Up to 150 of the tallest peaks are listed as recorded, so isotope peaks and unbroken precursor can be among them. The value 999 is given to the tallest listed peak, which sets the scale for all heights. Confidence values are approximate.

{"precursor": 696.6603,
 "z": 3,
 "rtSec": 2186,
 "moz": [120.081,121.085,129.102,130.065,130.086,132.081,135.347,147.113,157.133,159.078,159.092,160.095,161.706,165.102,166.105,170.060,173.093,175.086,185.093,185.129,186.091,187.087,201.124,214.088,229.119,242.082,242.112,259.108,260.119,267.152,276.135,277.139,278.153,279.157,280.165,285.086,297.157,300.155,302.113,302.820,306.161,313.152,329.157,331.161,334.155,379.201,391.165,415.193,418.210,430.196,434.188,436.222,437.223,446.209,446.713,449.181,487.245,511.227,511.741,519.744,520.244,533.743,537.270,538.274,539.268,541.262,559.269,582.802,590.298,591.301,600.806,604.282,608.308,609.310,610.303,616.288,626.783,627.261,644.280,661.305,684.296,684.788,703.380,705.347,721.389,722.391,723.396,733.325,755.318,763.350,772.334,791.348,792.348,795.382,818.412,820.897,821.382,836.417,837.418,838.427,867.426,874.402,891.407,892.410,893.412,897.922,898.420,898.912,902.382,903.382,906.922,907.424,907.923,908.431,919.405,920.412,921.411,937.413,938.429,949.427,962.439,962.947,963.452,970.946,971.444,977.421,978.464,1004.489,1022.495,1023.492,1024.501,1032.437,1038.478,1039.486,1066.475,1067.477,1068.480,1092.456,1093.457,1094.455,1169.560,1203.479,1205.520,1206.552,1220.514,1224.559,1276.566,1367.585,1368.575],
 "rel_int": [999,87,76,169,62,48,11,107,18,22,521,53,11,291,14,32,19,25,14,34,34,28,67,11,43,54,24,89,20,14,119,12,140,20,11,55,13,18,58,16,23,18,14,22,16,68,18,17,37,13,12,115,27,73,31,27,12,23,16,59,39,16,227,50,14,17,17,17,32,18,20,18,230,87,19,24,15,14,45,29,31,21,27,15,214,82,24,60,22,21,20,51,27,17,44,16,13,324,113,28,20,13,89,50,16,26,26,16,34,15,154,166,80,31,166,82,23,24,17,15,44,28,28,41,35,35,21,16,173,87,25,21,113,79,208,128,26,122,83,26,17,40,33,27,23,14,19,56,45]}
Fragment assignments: 147.113 = y1, 278.153 = y2, 379.201 = y3, 436.222 = y4, 537.270 = y5, 608.308 = y6, 721.389 = y7, 836.417 = y8, 1022.495 = y9, 1169.560 = y10, 820.897 = y13++, 906.922 = y15++, 970.946 = y16++, 276.135 = b2, 604.282 = b5, 733.325 = b6, 919.405 = b7, 1066.475 = b8, 533.743 = b8++, 626.783 = b9++, 1367.585 = b10, 684.296 = b10++, 129.102 = y1-H2O, 130.086 = y1-NH3, 418.210 = y4-H2O, 590.298 = y6-H2O, 703.380 = y7-H2O, 818.412 = y8-H2O, 1004.489 = y9-H2O, 897.922 = y15-H2O++, 259.108 = b2-NH3, 902.382 = b7-NH3, 891.407 = a7, 1038.478 = a8, 157.133 = int. LA-CO, 159.078 = int. TG, 173.093 = int. AT, 185.129 = int. LA, 201.124 = int. DL-CO, 229.119 = int. DL, 300.155 = int. DLA, 302.113 = int. WD, 306.161 = int. WF-CO, 329.157 = int. GDR, 331.161 = int. ATGT, 334.155 = int. WF, 391.165 = int. TGTM, 449.181 = int. FWD, 120.081 = imm. F, 159.092 = imm. W, 121.085 = imm. F isotope, 160.095 = imm. W isotope, 277.139 = b2 isotope, 279.157 = y2 isotope, 437.223 = y4 isotope, 538.274 = y5 isotope, 591.301 = y6-H2O isotope, 609.310 = y6 isotope, 722.391 = y7 isotope, 723.396 = y7 2nd isotope, 837.418 = y8 isotope, 838.427 = y8 2nd isotope, 892.410 = a7 isotope, 893.412 = a7 2nd isotope, 898.420 = y15-H2O++ isotope, 903.382 = b7-NH3 isotope, 907.424 = y15++ isotope, 907.923 = y15++ 2nd isotope, 908.431 = y15++ 3rd isotope, 920.412 = b7 isotope, 921.411 = b7 2nd isotope, 971.444 = y16++ isotope, 1023.492 = y9 isotope, 1024.501 = y9 2nd isotope, 1039.486 = a8 isotope, 1067.477 = b8 isotope, 1068.480 = b8 2nd isotope
Rank 1: FQGDREWFWDLATGTMK
Confidence in the match: 99%
Modified residues: none
Molecular formula: C96H134N24O27S
Theoretical neutral mass: 2086.9571 Da
Share of listed intensity explained: 74%
Backbone bonds with an ion: 15 of 16
From protein: Hemopexin (HPX, P02790)
Position in protein: 162-178
Taxon: Homo sapiens
Peptide ends: one end was not made by the enzyme
Stretches of unproven order: G3-D4

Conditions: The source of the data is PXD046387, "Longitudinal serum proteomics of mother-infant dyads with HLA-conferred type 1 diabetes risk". Organism of origin: Homo sapiens. Sample details: material: serum; clinical group: HLA-conferred type 1 diabetes risk; time: time of delivery. The digestion used trypsin. Fragmentation by HCD; spectra measured on Q Exactive HF.